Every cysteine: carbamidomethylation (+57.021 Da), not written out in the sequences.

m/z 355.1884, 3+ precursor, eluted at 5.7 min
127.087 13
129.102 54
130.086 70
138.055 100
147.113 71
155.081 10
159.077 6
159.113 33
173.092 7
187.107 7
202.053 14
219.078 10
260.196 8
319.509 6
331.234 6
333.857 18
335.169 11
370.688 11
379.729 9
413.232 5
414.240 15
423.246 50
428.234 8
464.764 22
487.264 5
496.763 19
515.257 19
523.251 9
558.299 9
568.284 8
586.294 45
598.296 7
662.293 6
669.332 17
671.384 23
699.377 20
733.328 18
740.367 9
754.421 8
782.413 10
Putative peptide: AM[Oxidation]SARAEAIK (99%)
Modifications: oxidation on M2 | Molecular formula: C43H78N14O15S | Calculated monoisotopic mass: 1062.5492 Da | Bonds covered: 6 of 9 | Source protein: Large ribosomal subunit protein eL29 (RPL29, P47914) | Protein positions: 64-73
Peak identities: 147.113 y1; 260.196 y2; 331.234 y3; 379.729 y7(2+); 423.246 y8(2+); 496.763 y9(2+); 219.078 b2; 733.328 b7; 129.102 y1-H2O; 130.086 y1-NH3; 414.240 y8-H2O(2+); 464.764 y9-CH4SO(2+); 155.081 b2-CH4SO; 669.332 b7-CH4SO; 740.367 b8-CH4SO; 333.857 p-CH4SO(3+)

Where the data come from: Taxonomy: Homo sapiens. Sample conditions: method: Q Exactive, LC-MS/MS. Digested with trypsin. Note that fragmentation was by HCD.